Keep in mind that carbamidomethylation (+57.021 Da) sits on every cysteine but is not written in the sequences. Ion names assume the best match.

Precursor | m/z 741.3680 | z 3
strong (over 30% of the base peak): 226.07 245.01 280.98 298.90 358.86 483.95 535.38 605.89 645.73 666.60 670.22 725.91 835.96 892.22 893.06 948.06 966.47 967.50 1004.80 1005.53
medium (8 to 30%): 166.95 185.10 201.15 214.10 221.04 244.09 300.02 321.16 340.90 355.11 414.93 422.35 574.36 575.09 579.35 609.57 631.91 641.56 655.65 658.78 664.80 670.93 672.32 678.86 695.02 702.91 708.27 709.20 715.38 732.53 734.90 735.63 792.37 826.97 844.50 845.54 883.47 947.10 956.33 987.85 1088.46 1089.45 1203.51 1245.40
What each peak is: 835.96: y13(2+); 670.22: y10(2+); 892.22: y14(2+); 1004.80: y16(2+); 185.10: y1; 214.10: b2; 844.50: y6; 321.16: y2; 1088.46: y8; 883.47: b8; 735.63: precursor-H2O(3+); 1203.51: y9; 715.38: y5; 956.33: y15(2+); 792.37: y12(2+); 734.90: y11(2+); 579.35: y4; 1089.45: y8 M+1; 845.54: y6 M+1
Likeliest peptide: VNPQISDEK[+8.0142]DEDEK[+8.0142]EEK[+8.0142]R[+10.0083], 0.99
Modifications: a heavy SILAC label on K9, a heavy SILAC label on K14, a heavy SILAC label on K17 and a heavy SILAC label on R18; Chemical formula: C65[13C]24H146N16[15N]10O38; Bond coverage: 14 of 17; Protein's organism: Homo sapiens; Residues the ladder does not order: V1-N2, E11-D12

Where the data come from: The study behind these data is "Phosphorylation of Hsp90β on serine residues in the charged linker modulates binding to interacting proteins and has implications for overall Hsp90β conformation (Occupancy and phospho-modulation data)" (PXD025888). Species: Homo sapiens. Spectrometer: Orbitrap Fusion. Low-resolution MS/MS; allow 0.5 m/z on fragment masses.